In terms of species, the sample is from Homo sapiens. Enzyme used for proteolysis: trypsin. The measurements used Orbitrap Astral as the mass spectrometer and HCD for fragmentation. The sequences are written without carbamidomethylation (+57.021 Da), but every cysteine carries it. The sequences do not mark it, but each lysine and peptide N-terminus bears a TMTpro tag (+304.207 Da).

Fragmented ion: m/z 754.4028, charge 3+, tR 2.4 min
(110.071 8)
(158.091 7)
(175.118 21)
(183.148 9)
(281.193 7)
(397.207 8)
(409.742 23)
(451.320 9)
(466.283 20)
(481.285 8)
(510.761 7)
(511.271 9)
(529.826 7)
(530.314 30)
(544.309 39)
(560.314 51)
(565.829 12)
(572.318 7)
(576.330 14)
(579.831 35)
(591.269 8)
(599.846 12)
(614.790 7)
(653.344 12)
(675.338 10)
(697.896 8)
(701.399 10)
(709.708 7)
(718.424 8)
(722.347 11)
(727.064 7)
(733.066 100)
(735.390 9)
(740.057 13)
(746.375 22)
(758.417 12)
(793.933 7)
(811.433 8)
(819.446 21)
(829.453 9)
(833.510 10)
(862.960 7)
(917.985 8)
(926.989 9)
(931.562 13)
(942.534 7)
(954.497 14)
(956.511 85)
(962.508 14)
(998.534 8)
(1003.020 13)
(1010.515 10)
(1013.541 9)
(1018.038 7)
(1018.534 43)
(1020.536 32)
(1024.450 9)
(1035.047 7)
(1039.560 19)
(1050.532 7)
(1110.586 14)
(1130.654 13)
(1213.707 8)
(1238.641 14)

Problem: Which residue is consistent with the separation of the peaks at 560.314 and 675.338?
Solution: It works out to 115.024, which fits aspartate (D) (residue mass 115.027).

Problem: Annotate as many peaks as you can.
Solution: 733.066 = precursor-CH4SO+++ | 956.511 = y9 | 560.314 = y5 | 544.309 = b6++ | 579.831 = b7++ | 746.375 = y7 | 175.118 = y1 | 1110.586 = y11-CH4SO | 1238.641 = y12-CH4SO | 653.344 = b8++ | 758.417 = b10++ | 675.338 = y6 | 829.453 = b4-NH3 | 397.207 = int. PLAD | 793.933 = b11++ | 158.091 = y1-NH3 | 1035.047 = b16-H2O++ | 942.534 = b5-NH3

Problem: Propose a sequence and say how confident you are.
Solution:
1. RQEQIQAM[Oxidation]PLADSQAVR (prob. 0.99)

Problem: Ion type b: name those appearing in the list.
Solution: b6, b7, b8, b10 and b11.

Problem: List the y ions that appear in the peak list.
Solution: y1, y5, y6, y7 and y9.

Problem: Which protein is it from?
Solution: Plectin (PLEC, Q15149), residues 1366 to 1382.